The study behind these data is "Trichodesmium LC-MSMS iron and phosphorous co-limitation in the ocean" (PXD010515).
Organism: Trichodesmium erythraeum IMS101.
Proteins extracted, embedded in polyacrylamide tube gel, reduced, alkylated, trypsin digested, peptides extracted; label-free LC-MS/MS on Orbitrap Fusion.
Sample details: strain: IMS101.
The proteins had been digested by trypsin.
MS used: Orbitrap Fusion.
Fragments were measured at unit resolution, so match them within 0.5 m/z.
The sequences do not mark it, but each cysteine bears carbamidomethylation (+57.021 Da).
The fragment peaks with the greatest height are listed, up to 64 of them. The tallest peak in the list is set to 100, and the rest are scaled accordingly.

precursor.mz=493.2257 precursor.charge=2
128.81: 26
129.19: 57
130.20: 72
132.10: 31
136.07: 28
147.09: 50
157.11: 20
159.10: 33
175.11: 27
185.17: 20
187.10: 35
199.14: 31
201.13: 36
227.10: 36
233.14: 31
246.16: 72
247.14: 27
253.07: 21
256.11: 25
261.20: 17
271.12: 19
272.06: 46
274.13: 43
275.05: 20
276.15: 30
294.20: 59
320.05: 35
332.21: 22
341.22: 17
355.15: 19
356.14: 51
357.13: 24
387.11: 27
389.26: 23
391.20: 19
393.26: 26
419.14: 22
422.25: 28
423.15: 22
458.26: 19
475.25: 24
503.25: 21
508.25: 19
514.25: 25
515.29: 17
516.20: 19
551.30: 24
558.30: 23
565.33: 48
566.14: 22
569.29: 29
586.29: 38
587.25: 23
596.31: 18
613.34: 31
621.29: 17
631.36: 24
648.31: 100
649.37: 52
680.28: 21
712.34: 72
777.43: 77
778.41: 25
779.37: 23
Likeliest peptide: SWM(+15.99)GDVFK
Certainty: 99%
PTMs: oxidation on M3 | Molecular formula: C45H64N10O13S | Calculated mass: 984.4375 Da | Matched intensity: 24% | Organism: Trichodesmium erythraeum | Order not fixed by the main ion series: S1-W2
Interpreted peaks:
128.81: 26 = unknown
129.19: 57 = unknown
130.20: 72 = unknown
132.10: 31 = unknown
136.07: 28 = unknown
147.09: 50 = y1
157.11: 20 = unknown
159.10: 33 = W immonium
175.11: 27 = unknown
185.17: 20 = unknown
187.10: 35 = unknown
199.14: 31 = unknown
201.13: 36 = unknown
227.10: 36 = unknown
233.14: 31 = unknown
246.16: 72 = a2
247.14: 27 = unknown
253.07: 21 = unknown
256.11: 25 = b2-H2O
261.20: 17 = unknown
271.12: 19 = unknown
272.06: 46 = unknown
274.13: 43 = b2
275.05: 20 = unknown
276.15: 30 = y2-H2O
294.20: 59 = y2
320.05: 35 = unknown
332.21: 22 = unknown
341.22: 17 = unknown
355.15: 19 = unknown
356.14: 51 = unknown
357.13: 24 = unknown
387.11: 27 = unknown
389.26: 23 = unknown
391.20: 19 = unknown
393.26: 26 = y3
419.14: 22 = unknown
422.25: 28 = unknown
423.15: 22 = unknown
458.26: 19 = unknown
475.25: 24 = unknown
503.25: 21 = unknown
508.25: 19 = y4
514.25: 25 = unknown
515.29: 17 = unknown
516.20: 19 = unknown
551.30: 24 = unknown
558.30: 23 = unknown
565.33: 48 = y5
566.14: 22 = y5 iso1
569.29: 29 = unknown
586.29: 38 = unknown
587.25: 23 = unknown
596.31: 18 = unknown
613.34: 31 = unknown
621.29: 17 = unknown
631.36: 24 = unknown
648.31: 100 = unknown
649.37: 52 = unknown
680.28: 21 = unknown
712.34: 72 = y6
777.43: 77 = unknown
778.41: 25 = unknown
779.37: 23 = unknown